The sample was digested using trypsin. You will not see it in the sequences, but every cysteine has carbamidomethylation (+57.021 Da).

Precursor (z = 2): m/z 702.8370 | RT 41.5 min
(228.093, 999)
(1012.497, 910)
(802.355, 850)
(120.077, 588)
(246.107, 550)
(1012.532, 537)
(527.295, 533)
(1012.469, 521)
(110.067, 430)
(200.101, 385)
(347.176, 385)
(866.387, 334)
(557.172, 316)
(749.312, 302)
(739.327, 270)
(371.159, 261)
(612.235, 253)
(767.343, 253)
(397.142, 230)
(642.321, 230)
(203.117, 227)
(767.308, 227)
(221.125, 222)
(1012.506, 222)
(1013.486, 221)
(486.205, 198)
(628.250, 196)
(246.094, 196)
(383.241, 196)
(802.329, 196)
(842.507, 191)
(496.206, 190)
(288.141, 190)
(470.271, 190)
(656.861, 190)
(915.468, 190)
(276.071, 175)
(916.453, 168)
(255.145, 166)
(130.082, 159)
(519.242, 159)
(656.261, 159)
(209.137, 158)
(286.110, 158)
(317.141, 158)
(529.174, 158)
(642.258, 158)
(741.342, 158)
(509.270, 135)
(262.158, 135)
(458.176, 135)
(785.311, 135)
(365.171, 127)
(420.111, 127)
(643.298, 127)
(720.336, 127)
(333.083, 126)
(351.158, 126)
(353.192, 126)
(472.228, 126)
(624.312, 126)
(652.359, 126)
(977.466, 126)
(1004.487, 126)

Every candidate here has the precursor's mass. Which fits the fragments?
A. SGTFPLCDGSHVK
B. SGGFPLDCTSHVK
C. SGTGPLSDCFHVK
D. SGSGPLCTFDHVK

Final answer: A, SGTFPLCDGSHVK. How many b and y ions does each candidate match? 7 for A, 2 for B, 2 for C and 1 for D.

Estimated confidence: almost certain, 99%
What each peak is: 246.107 is b3, 383.241 is y3, 470.271 is y4, 486.205 is internal PLCD, 527.295 is y5, 624.312 is y6-H2O, 642.321 is y6, 802.355 is y7, 1012.497 is y9